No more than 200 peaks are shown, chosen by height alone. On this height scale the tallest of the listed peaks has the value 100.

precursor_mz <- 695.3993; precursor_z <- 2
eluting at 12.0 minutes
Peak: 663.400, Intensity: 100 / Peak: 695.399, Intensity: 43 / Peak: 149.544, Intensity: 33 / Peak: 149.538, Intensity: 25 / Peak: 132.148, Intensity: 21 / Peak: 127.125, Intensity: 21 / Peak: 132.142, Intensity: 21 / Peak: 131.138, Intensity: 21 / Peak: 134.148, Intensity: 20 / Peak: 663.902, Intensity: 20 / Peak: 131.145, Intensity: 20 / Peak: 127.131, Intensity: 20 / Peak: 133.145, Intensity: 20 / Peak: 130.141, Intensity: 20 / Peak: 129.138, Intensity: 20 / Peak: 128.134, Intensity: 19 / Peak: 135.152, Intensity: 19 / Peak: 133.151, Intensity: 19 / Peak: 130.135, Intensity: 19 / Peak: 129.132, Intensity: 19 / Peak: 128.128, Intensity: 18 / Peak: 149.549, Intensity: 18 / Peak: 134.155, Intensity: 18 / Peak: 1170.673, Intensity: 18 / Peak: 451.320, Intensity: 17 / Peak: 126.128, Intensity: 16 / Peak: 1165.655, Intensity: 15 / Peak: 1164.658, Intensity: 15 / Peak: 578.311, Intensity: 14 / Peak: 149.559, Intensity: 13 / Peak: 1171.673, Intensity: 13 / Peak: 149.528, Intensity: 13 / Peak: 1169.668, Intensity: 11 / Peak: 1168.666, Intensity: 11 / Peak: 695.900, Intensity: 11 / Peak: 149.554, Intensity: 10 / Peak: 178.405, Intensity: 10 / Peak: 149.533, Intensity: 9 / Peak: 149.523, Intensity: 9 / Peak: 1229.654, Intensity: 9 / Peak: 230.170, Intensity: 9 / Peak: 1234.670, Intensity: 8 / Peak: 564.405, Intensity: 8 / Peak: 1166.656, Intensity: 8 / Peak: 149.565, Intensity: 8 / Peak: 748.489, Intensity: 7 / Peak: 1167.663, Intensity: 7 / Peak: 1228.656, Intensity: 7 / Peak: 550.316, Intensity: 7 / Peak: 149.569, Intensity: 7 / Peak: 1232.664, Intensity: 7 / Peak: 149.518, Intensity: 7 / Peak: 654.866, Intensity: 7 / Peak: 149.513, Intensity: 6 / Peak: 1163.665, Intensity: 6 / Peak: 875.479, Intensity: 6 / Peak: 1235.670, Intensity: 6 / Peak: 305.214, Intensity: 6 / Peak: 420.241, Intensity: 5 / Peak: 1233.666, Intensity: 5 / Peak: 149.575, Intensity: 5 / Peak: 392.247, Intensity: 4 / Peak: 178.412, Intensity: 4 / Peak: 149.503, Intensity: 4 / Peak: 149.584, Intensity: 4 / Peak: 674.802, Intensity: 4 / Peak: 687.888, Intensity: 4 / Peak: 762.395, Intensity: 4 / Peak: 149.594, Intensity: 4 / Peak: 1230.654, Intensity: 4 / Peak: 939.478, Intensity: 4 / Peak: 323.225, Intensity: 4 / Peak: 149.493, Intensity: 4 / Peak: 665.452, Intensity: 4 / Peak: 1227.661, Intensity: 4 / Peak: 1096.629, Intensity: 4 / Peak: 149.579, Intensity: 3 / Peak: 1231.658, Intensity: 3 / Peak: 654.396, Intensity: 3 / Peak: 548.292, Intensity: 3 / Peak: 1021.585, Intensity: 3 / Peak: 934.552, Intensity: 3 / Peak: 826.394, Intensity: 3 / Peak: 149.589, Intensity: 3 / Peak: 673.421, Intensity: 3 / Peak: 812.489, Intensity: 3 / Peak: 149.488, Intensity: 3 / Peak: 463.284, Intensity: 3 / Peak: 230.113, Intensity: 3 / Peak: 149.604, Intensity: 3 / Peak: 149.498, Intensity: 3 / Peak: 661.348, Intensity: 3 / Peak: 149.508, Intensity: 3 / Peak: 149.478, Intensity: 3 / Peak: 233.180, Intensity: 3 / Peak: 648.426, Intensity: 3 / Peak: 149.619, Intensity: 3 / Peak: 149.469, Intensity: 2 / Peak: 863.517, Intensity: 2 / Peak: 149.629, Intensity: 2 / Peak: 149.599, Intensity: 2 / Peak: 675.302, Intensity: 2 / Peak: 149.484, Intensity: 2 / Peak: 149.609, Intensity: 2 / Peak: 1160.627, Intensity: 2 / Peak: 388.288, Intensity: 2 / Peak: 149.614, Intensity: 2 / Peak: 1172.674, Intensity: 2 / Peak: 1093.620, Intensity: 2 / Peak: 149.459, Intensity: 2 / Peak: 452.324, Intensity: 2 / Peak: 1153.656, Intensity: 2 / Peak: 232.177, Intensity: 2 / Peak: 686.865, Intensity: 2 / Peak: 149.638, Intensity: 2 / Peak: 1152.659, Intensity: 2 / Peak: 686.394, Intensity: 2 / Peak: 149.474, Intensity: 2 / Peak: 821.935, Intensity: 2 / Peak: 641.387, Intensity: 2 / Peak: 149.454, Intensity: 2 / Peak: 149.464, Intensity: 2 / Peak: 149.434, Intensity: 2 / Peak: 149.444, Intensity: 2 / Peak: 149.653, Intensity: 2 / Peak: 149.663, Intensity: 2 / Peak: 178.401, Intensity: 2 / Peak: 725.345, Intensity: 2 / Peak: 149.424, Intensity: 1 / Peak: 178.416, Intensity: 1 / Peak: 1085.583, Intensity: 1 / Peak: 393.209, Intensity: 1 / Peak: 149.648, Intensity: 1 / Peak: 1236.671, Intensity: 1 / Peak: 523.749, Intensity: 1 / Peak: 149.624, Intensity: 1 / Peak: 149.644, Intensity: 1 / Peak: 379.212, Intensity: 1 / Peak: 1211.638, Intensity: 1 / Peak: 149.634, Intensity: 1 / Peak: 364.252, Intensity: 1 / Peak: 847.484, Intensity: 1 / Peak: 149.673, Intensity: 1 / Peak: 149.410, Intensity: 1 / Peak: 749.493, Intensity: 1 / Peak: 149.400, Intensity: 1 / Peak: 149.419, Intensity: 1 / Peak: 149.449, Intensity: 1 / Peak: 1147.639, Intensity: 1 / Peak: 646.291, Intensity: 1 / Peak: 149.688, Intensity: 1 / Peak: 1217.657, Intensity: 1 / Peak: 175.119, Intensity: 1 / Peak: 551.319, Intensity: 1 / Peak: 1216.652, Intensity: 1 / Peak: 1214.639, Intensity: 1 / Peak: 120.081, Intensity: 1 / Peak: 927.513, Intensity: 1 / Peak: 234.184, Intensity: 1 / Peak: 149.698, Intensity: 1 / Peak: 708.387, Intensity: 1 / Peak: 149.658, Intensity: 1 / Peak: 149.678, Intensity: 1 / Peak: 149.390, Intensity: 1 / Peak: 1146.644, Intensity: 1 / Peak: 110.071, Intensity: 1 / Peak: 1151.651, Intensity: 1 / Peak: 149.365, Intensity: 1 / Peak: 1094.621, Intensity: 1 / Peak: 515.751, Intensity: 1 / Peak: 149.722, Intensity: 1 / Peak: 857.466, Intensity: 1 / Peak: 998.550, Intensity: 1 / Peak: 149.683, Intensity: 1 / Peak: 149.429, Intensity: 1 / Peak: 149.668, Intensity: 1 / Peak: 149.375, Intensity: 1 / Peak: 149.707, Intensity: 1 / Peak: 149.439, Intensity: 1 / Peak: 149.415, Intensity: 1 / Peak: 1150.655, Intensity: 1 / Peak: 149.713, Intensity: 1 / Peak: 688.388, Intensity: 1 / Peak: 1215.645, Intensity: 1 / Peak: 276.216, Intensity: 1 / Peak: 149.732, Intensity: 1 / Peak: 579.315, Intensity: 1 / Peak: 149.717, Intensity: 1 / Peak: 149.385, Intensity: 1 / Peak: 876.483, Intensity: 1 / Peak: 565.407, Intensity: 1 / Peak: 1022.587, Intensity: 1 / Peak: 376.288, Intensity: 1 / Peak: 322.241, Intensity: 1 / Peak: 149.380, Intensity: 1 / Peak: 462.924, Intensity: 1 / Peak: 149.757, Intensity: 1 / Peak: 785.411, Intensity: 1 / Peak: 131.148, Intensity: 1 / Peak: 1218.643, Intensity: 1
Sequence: (+304.21)-SADM(+15.99)TIK(+304.21)
Confidence in the match: likely
Precursor neutral mass: 1388.784 Da
What each peak is: 663.400 [p-CH4SO 2+], 695.399 [p 2+], 132.148 [reporter ion], 127.125 [reporter ion], 132.142 [reporter ion], 131.138 [reporter ion], 134.148 [reporter ion], 663.902 [p-CH4SO 2+ 13C], 131.145 [reporter ion], 127.131 [reporter ion], 133.145 [reporter ion], 130.141 [reporter ion], 129.138 [reporter ion], 128.134 [reporter ion], 135.152 [reporter ion], 133.151 [reporter ion], 130.135 [reporter ion], 129.132 [reporter ion], 128.128 [reporter ion], 134.155 [reporter ion], 451.320 [y1], 126.128 [reporter ion], 578.311 [b3], 695.900 [p 2+ 13C], 564.405 [y2], 748.489 [y4-CH4SO], 550.316 [a3], 875.479 [b6-CH4SO], 305.214 [tag ion], 392.247 [b1], 762.395 [b5-CH4SO], 939.478 [b6], 665.452 [y3], 934.552 [y6-CH4SO], 826.394 [b5], 812.489 [y4], 463.284 [b2], 661.348 [b4-CH4SO], 648.426 [y3-NH3], 863.517 [y5-CH4SO], 452.324 [y1 13C], 686.394 [p-H2O 2+], 725.345 [b4], 364.252 [a1], 749.493 [y4-CH4SO 13C], 551.319 [a3 13C], 927.513 [y5], 998.550 [y6], 579.315 [b3 13C], 876.483 [b6-CH4SO 13C], 565.407 [y2 13C], 131.148 [reporter ion]

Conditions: Sample origin: Homo sapiens. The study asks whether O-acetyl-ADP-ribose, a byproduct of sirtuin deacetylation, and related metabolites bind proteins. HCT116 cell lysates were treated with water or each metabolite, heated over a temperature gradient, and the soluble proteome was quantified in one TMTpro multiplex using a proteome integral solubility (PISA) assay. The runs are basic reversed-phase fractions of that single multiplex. The sample: strain: HCT116; material: cell lysate; extract: soluble fraction after 48-58 °C heat gradient; multiplexed treatments: water control, O-acetyl-ADP-ribose, ADP-ribose, nicotinamide, NAD, AMP (1 mM each). The proteins had been digested by trypsin. Setup: Orbitrap Fusion Lumos, HCD.